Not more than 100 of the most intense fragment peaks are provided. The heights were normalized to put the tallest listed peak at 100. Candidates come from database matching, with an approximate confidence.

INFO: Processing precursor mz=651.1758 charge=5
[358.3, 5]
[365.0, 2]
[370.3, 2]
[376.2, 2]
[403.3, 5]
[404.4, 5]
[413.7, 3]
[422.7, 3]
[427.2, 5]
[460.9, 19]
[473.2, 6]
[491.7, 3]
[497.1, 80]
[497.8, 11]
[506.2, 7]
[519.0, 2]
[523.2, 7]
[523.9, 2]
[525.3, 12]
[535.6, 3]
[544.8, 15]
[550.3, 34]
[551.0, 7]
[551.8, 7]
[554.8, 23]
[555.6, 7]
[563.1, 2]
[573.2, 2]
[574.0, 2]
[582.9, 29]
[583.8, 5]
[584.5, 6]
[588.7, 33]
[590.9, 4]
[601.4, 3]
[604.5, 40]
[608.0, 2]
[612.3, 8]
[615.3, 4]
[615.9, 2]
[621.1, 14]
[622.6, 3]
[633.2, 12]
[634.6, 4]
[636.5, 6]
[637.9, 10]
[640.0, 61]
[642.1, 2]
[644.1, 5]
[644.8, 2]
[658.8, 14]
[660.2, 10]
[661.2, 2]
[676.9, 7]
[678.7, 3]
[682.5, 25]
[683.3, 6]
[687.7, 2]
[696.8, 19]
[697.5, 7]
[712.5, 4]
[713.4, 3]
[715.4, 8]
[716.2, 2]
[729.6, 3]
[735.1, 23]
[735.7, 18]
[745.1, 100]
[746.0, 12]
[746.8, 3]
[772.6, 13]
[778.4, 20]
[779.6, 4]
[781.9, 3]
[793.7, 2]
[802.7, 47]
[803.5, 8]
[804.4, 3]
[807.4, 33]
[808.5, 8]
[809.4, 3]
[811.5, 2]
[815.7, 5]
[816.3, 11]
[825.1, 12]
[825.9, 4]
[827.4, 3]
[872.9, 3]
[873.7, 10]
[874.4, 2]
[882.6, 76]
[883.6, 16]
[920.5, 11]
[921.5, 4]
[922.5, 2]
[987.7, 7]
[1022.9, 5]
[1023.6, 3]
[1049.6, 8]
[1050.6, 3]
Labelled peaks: 376.2 y1; 636.5 y3; 554.8 y5(2+); 604.5 y6(2+); 640.0 y7(2+); 745.1 y9(2+); 802.7 y10(2+); 778.4 y14(3+); 660.2 b4; 807.4 b5; 920.5 b6; 1049.6 b7; 825.1 b10(2+); 882.6 b11(2+); 873.7 b11-H2O(2+); 661.2 b4 13C; 808.5 b5 13C; 921.5 b6 13C; 1050.6 b7 13C
What it could be:
  (+229.16)-EFPGFLENQK(+229.16)DPLAVDK(+229.16)IM(+15.99)K(+229.16), high, 99%
Chemical formula: C138[13C]16H247N29[15N]4O40S | Calculated monoisotopic mass: 3250.8447 Da | Share of listed intensity explained: 42% | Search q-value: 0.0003

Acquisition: The sample under study is from Homo sapiens. Sample details: fraction: 18. Cleavage enzyme: trypsin. Instrument: Orbitrap Fusion Lumos (fragmentation by CID). Fragment m/z values are accurate only to about 0.5.